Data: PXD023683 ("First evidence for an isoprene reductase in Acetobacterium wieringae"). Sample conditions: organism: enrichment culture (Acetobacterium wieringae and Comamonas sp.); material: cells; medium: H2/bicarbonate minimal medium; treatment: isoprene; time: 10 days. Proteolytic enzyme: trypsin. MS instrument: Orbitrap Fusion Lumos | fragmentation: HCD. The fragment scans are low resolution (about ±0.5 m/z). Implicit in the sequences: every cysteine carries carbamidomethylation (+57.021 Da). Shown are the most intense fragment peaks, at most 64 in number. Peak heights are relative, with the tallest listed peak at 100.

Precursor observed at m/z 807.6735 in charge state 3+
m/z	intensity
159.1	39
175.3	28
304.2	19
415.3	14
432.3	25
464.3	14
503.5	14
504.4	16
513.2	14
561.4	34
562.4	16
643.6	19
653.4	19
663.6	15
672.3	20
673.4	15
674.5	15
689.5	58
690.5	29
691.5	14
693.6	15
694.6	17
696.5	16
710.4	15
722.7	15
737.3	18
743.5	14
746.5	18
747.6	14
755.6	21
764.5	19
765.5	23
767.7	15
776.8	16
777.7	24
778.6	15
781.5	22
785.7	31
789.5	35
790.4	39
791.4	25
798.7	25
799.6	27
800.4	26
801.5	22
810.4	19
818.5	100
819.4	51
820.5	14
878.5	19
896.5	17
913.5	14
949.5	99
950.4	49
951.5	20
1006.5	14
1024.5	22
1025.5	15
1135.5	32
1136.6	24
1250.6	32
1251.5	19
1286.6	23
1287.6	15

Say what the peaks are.
818.5 y6 | 949.5 y7 | 689.5 y5 | 819.4 y6 isotope | 950.4 y7 isotope | 159.1 immonium W | 561.4 y4 | 1135.5 y8 | 1250.6 y9 | 690.5 y5 isotope | 175.3 y1 | 432.3 y3 | 1136.6 y8 isotope | 1286.6 b12 | 1024.5 b10 | 1251.5 y9 isotope | 878.5 b9-H2O | 304.2 y2 | 653.4 b6 | 896.5 b9 | 562.4 y4 isotope | 1287.6 b12 isotope | 710.4 b7 | 1025.5 b10 isotope | 513.2 b10 2+ | 1006.5 b10-H2O | 415.3 y3-NH3

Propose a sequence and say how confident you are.
IGETHDGVSQM(+15.99)DWMEQEQER (high)

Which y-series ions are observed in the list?
y1, y2, y3, y4, y5, y6, y7, y8 and y9.

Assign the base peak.
At m/z 818.5 the ion is y6, which denotes the last 6 residues (EQEQER), charge 1+.

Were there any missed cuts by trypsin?
None present.